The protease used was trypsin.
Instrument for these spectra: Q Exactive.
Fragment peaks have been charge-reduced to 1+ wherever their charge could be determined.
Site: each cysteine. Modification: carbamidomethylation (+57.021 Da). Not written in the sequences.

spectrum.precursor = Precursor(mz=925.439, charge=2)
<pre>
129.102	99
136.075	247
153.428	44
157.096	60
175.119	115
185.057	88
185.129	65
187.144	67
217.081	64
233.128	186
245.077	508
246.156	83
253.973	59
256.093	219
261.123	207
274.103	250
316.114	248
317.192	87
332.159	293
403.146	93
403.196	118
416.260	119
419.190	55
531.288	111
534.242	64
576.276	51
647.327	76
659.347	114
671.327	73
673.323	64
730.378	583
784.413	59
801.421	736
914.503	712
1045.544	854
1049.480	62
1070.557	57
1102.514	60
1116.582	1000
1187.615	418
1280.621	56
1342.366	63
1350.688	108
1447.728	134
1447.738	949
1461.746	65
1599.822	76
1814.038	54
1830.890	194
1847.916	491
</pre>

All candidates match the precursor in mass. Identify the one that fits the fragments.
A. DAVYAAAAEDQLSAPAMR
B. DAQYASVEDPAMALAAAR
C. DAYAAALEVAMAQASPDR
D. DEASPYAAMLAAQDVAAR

D fits best. Count of matched b and y ions: 1 for A, 3 for B, 2 for C and 17 for D.

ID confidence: 99%
Peak assignments:
175.12,y1+
246.16,y2+
317.19,y3+
416.26,y4+
531.29,y5+
659.35,y6+
730.38,y7+
801.42,y8+
914.50,y9+
1045.54,y10+
1116.58,y11+
1187.62,y12+
1350.69,y13+
1447.74,y14+
245.08,b2+
316.11,b3+
403.15,b4+
217.08,a2+
185.13,internal-LA
233.13,internal-PY-CO
261.12,internal-PY
332.16,internal-PYA
403.20,internal-PYAA
419.19,internal-ASPY
136.08,immonium Y